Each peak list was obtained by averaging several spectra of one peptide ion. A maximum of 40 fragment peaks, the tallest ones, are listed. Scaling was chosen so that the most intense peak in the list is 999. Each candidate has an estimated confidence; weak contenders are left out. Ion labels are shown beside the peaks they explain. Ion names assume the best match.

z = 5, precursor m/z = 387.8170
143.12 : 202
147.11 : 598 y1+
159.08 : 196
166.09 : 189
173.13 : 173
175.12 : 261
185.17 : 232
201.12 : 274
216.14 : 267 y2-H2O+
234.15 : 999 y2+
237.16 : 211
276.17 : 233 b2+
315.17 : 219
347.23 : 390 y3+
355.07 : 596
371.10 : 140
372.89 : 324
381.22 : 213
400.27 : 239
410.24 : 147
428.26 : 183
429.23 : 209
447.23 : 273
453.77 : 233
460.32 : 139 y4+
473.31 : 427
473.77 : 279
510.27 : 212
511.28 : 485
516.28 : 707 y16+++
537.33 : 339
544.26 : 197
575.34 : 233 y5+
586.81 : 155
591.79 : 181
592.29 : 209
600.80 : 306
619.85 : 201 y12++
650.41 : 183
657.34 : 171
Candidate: FKLGGGHGGHNGLKDIISK
Certainty: probable, 90%
Theoretical neutral mass: 1934.0486 Da
Explained intensity: 33%
Protein: Peptidyl-tRNA hydrolase (pth, P0A7D1)
Position in protein: 105-123
Protein's organism: Escherichia coli

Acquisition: The sample was taken from Escherichia coli. Fragmentation = HCD.